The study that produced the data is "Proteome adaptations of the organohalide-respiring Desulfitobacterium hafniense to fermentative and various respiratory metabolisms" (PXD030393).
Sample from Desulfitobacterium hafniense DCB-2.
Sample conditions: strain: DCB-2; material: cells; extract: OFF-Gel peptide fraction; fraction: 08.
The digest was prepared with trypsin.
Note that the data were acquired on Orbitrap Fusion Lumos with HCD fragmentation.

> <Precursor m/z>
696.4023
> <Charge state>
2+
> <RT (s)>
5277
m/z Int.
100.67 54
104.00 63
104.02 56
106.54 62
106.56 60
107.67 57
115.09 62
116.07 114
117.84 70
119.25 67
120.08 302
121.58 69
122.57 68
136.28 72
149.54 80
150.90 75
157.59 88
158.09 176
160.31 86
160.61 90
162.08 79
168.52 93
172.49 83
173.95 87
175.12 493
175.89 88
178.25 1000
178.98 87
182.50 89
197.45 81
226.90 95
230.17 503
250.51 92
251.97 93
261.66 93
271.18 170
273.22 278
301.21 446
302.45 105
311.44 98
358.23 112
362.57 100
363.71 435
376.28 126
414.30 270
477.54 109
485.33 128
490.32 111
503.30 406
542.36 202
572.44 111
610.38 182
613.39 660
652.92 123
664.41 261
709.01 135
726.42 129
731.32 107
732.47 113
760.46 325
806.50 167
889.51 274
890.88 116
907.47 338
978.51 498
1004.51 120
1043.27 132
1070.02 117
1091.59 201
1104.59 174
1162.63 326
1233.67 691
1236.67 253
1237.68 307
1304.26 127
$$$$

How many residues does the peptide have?
The peptide has 11 residues.

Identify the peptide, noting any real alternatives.
[TMT6plex]-ALAGAFETNLR
Est. probability: 0.99

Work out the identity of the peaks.
120.08 = imm(F), 158.09 = y1-NH3, 175.12 = y1, 230.17 = intact tag, 271.18 = y2-NH3, 273.22 = a1, 301.21 = b1, 414.30 = b2, 485.33 = b3, 503.30 = y4, 542.36 = b4, 613.39 = b5, 732.47 = a6, 760.46 = b6, 889.51 = b7, 907.47 = y8, 978.51 = y9, 1091.59 = y10, 1104.59 = b9

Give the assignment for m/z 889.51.
That's b7 at m/z 889.51, in other words the first 7 residues (ALAGAFE), charge 1+.